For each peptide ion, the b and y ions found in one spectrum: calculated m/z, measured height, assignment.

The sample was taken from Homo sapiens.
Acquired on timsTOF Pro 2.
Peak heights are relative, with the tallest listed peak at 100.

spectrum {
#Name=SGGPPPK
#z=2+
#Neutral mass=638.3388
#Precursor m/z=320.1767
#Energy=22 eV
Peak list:
341.218:100 "y3"
244.166:63 "y2"
396.188:56 "b5"
438.271:54 "y4"
495.293:44 "y5"
202.082:32 "b3"
552.314:18 "y6"
}

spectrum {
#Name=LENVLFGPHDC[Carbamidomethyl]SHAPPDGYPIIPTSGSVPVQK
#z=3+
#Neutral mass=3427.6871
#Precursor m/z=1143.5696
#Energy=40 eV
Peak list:
569.329:100 "b5"
999.547:98 "y10"
1487.232:55 "y28^2"
716.398:48 "b6"
926.496:48 "y18^2"
1159.039:25 "b21^2"
}

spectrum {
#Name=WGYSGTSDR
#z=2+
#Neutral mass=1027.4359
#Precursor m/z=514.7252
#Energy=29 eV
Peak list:
622.279:100 "y6"
842.364:60 "y8"
478.226:47 "y4"
535.247:47 "y5"
785.342:35 "y7"
377.178:32 "y3"
551.225:20 "b5"
494.203:18 "b4"
290.146:16 "y2"
407.171:8 "b3"
}

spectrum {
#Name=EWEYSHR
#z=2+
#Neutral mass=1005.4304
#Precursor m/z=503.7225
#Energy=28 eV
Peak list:
691.316:100 "y5"
399.210:39 "y3"
312.178:21 "y2"
562.273:21 "y4"
445.172:9 "b3"
}

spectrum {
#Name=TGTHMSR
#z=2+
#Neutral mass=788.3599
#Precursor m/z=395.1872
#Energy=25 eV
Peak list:
393.191:100 "y3"
631.298:90 "y5"
530.250:71 "y4"
262.151:19 "y2"
688.320:17 "y6"
}

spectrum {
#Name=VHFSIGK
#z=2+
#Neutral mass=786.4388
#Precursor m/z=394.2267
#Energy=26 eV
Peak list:
551.319:100 "y5"
404.250:88 "y4"
237.135:77 "b2"
688.378:76 "y6"
471.235:58 "b4"
317.218:55 "y3"
641.341:51 "b6"
384.203:43 "b3"
584.319:25 "b5"
}